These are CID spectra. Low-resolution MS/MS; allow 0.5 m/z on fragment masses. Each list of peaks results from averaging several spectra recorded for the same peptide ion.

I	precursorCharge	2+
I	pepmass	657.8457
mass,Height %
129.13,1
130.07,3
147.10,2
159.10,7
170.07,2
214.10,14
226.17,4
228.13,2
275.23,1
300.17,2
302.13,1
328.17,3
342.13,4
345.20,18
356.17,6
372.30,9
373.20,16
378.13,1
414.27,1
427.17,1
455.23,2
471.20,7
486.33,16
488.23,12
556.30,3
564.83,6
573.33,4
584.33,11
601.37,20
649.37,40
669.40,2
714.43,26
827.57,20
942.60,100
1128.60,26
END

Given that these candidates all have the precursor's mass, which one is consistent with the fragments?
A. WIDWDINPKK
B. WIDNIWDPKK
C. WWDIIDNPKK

Choose C, WWDIIDNPKK.

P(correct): 99%
Marked peaks:
129.13 → y1-H2O
130.07 → y1-NH3
147.10 → y1
275.23 → y2
345.20 → a2
356.17 → b2-NH3
372.30 → y3
373.20 → b2
471.20 → b3-NH3
486.33 → y4
488.23 → b3
564.83 → y9++
573.33 → a4
584.33 → y5-NH3 or b4-NH3
601.37 → y5 or b4
714.43 → y6 or b5
827.57 → y7
942.60 → y8
1128.60 → y9